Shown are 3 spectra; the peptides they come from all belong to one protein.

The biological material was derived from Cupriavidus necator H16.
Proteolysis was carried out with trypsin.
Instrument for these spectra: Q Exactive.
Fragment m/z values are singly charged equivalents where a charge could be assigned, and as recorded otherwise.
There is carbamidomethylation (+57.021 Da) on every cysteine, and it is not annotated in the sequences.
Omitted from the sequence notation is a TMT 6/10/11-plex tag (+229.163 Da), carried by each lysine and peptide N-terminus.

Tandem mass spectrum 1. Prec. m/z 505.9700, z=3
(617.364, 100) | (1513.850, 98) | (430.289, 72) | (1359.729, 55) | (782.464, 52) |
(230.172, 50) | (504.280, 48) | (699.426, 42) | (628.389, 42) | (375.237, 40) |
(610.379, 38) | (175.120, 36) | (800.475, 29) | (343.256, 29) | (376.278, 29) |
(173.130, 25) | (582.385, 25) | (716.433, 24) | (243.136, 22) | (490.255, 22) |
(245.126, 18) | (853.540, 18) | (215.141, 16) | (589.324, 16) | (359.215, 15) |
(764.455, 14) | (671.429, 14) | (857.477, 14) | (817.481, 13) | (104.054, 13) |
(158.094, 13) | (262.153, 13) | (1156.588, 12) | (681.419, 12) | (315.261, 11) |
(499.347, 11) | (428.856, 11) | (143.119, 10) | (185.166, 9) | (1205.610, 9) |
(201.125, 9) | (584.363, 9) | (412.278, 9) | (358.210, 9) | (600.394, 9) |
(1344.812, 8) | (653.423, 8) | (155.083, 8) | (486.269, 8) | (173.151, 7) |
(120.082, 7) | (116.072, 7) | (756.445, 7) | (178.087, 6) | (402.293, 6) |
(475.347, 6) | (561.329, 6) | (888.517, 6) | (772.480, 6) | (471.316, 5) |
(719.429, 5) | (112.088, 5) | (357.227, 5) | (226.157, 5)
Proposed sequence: LSPTATVIELSR (prob. 0.99)
Fragment annotation: y(5) (617.364), b(2) (430.289), b(6)-H2O (782.464), cleaved tag (230.172), y(4) (504.280), b(5) (699.426), b(4) (628.389), y(3) (375.237), b(4)-H2O (610.379), y(1) (175.120), b(6) (800.475), b(1) (343.256), int. TV-CO (173.130), y(6) (716.433), int. IE (243.136), y(2)-NH3 (245.126), int. IE-CO (215.141), a(5) (671.429), y(7) (817.481), y(1)-NH3 (158.094), y(2) (262.153), b(5)-H2O (681.419), a(1) (315.261), a(3) (499.347), int. TV (201.125), b(2)-H2O (412.278), y(3)-NH3 (358.210), a(4) (600.394), y(4)-H2O (486.269), a(2) (402.293), y(8) (888.517), a(6) (772.480), Imm-R-NH3 (112.088), y(3)-H2O (357.227)

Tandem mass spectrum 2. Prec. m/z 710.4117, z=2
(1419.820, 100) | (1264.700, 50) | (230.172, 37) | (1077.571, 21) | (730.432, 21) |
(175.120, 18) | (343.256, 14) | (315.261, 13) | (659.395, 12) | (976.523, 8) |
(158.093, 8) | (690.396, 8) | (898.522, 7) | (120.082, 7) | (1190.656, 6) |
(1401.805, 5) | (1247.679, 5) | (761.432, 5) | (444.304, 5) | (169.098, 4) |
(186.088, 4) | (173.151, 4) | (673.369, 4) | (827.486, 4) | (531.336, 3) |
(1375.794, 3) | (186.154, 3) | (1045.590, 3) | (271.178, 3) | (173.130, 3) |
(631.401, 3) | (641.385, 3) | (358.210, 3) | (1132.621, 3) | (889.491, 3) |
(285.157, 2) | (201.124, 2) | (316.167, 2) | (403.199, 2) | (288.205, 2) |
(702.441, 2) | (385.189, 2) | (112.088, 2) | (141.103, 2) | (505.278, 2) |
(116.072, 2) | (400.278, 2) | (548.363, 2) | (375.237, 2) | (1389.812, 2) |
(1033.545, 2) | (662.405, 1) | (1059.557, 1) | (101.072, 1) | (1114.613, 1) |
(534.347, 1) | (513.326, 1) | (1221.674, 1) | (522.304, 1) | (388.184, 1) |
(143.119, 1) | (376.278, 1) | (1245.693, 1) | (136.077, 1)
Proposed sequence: ITSQAPAFSLR (prob. 0.99)
Fragment annotation: p (1419.820), cleaved tag (230.172), y(10) (1077.571), b(5) (730.432), y(1) (175.120), b(1) (343.256), a(1) (315.261), b(4) (659.395), y(9) (976.523), y(1)-NH3 (158.093), y(6) (690.396), b(7) (898.522), Imm-F (120.082), y(7) (761.432), b(2) (444.304), int. AP (169.098), y(6)-NH3 (673.369), b(6) (827.486), b(3) (531.336), b(8) (1045.590), y(2)-NH3 (271.178), int. SL-CO (173.130), a(4) (631.401), b(4)-H2O (641.385), y(3)-NH3 (358.210), b(9) (1132.621), y(8) (889.491), int. SL (201.124), int. PAF (316.167), int. PAFS (403.199), y(2) (288.205), a(5) (702.441), Imm-R-NH3 (112.088), int. AP-CO (141.103), y(4)-NH3 (505.278), y(3) (375.237), y(10)-H2O (1059.557), Imm-Q (101.072), b(9)-H2O (1114.613), b(3)-H2O (513.326), y(4) (522.304), int. TSQA (388.184)

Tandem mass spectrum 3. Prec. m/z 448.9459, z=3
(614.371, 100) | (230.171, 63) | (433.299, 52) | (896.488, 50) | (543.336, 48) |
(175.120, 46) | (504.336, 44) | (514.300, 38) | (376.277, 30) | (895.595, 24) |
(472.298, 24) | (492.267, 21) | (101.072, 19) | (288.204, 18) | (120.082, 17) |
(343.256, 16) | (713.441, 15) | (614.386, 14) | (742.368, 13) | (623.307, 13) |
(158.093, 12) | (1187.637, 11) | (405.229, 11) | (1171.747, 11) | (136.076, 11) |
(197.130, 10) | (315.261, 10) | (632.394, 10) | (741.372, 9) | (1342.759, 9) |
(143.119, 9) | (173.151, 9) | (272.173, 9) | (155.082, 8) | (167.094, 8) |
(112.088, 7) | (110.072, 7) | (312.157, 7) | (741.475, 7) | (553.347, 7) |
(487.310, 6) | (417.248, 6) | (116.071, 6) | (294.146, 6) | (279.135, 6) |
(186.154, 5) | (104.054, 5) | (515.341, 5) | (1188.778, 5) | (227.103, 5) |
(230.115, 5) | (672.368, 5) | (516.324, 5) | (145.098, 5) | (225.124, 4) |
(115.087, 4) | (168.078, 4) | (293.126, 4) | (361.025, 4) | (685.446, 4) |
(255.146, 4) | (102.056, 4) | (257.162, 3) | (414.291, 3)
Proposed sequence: IEAAVQAGK (prob. 0.99)
Fragment annotation: b(4) (614.371), cleaved tag (230.171), y(2) (433.299), b(3) (543.336), y(3) (504.336), y(1) (376.277), b(2) (472.298), Imm-Q (101.072), b(1) (343.256), b(5) (713.441), y(4)-H2O (614.386), a(1) (315.261), y(4) (632.394), y(3)-NH3 (487.310), a(3) (515.341), a(5) (685.446), Imm-E (102.056)

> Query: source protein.
Nitrous-oxide reductase (nosZ, Q59105).

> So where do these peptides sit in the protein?
IEAAVQAGK (296-304), LSPTATVIELSR (358-369), ITSQAPAFSLR (554-564).

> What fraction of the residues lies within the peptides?
Together they cover 32 out of 643 residues (5%).